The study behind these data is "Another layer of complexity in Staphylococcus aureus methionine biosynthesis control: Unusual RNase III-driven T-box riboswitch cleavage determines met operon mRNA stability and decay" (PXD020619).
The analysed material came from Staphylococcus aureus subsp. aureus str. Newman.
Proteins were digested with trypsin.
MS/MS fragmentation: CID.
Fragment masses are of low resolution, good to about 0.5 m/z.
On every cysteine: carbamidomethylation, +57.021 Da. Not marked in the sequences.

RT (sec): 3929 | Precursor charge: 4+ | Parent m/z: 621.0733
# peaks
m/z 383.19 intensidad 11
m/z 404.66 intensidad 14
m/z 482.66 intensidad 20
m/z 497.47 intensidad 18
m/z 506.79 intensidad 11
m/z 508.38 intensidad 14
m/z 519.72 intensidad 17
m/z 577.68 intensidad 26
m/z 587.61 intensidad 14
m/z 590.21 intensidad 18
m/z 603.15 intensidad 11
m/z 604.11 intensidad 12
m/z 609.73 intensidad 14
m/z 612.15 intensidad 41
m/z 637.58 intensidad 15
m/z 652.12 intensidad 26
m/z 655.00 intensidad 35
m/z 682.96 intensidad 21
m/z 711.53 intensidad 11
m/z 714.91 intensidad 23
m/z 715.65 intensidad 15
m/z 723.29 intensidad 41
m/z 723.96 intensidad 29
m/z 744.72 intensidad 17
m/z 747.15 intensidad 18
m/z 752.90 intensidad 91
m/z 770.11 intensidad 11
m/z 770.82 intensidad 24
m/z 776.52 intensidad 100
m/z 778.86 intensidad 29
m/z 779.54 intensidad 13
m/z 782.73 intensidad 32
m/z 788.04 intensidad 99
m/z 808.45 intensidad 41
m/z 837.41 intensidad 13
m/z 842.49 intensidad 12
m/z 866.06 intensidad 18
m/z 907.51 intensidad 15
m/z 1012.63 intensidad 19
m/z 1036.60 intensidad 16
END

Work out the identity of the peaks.
y6^2 (383.19), b7^2 (404.66), y8^2 (497.47), b4 (508.38), b10^2 (587.61), y10^2 (590.21), b11^2 (652.12), y11^2 (655.00), b17^3 (682.96), y12^2 (723.29), b13^2 (744.72), b19^3 (752.90), b20^3 (776.52), y13^2 (788.04), b7 (808.45), y14^2 (837.41), y15^2 (866.06), b8 (907.51), b9 (1036.60)

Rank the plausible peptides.
- R[Label:13C(6)15N(4)]LVEENGVEHEGELDR[Label:13C(6)15N(4)]YPLAK[Label:13C(6)15N(2)] [0.99]

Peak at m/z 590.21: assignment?
The ion y10^2 accounts for m/z 590.21: the last 10 residues (GELDRYPLAK), charge 2+.

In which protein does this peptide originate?
DNA-directed RNA polymerase subunit beta (rpoB, A6QEJ4), residues 693 to 713.

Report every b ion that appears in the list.
b4, b7, b8, b9, b10, b11, b13, b17, b19 and b20.

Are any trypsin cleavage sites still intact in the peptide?
The peptide contains none.